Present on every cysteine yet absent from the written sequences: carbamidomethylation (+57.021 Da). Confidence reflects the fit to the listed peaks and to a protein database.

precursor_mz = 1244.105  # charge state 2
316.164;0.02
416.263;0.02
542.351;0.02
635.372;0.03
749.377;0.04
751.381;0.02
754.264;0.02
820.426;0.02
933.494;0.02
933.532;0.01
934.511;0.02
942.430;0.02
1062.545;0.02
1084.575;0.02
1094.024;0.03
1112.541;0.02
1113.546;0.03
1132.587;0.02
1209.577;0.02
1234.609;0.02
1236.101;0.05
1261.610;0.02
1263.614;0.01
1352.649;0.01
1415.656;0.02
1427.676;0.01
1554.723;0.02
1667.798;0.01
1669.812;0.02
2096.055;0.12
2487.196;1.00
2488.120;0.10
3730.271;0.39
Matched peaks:
416.263 y3
749.377 b6
820.426 b7
933.494 b8
942.430 y7
1062.545 b9
1112.541 y9
1209.577 y10
1554.723 y13
1667.798 y14
2096.055 y18
Candidate sequences:
- VYEPLFAIESEPVAM(+15.99)TYDIQR [high]
Mods: oxidation on M15
Chemical formula: C113H171N25O36S
Theoretical neutral mass: 2486.2039 Da
Explained intensity: 15%
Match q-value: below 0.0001
Residues the ladder does not order: V1-E3, P4-F6, S10-E11, V13-A14, M15-D18, I19-R21

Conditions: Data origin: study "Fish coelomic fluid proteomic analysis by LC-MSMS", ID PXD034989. The digest was prepared with trypsin. Instrument: timsTOF Pro.